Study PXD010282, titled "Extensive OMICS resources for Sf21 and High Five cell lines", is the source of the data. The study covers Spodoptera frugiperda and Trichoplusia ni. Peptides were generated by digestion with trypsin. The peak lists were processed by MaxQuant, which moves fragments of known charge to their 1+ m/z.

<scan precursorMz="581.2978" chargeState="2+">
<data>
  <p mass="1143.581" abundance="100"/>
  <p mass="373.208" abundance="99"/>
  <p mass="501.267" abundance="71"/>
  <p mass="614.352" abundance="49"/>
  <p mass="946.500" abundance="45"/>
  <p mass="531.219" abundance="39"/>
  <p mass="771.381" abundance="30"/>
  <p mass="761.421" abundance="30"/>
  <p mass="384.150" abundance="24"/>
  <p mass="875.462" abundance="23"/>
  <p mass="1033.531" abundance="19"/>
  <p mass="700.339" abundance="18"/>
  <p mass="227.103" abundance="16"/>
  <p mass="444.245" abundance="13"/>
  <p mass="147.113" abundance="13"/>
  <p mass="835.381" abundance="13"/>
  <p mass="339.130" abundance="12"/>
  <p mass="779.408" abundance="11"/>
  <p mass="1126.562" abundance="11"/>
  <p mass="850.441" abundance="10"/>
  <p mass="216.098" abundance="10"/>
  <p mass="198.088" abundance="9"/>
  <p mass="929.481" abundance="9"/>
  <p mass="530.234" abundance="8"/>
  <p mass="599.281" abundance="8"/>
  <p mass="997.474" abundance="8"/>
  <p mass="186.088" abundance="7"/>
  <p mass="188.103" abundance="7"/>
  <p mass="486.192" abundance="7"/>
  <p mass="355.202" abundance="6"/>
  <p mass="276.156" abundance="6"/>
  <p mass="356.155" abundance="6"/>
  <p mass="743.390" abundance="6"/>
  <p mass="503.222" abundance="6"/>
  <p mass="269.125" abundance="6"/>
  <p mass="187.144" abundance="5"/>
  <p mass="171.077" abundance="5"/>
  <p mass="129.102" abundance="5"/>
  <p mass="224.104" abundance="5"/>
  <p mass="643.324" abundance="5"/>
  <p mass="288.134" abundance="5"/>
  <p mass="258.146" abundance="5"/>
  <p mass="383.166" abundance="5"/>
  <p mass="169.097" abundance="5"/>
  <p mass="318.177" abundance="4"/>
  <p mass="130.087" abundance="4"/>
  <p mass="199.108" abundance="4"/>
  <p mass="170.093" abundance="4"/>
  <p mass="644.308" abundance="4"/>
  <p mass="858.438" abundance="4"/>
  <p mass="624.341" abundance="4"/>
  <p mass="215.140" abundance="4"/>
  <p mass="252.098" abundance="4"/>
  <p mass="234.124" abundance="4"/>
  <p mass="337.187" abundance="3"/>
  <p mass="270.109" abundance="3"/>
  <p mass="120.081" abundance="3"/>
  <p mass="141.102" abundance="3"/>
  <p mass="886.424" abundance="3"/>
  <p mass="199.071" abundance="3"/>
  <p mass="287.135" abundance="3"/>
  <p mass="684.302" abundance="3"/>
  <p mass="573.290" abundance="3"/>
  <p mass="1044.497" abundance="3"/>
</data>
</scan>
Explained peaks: immonium F = 120.08, y1-H2O = 129.10, y1-NH3 = 130.09, int AP-CO = 141.10, y1 = 147.11, int AP = 169.10, int AN = 186.09, a2 = 188.10, b2-H2O = 198.09, b2-NH3 = 199.07, int PE-CO = 199.11, b2 = 216.10, int PE = 227.10, y2-H2O = 258.15, b3-H2O = 269.13, b3-NH3 = 270.11, y2 = 276.16, b3 = 287.14, y3-H2O = 355.20, y3 = 373.21, b4-H2O = 383.17, b4-NH3 = 384.15, y4 = 444.25, y5 = 501.27, b5-H2O = 530.23, b5-NH3 = 531.22, y6 = 614.35, b6-H2O = 643.32, b6-NH3 = 644.31, b7-H2O = 700.34, y7 = 761.42, b8-H2O = 771.38, y8-NH3 = 858.44, y8 = 875.46, y9-NH3 = 929.48, y9 = 946.50, b10-H2O = 997.47, y10 = 1033.53
Top hit: QSANFLGAPEK
How sure: 99%
Mods: none | Calculated monoisotopic mass: 1160.5826 Da | Precursor error: -1.3 ppm | Matched intensity: 71% | Cleavages seen: 10 of 10 | Neutral mass: 1160.581 Da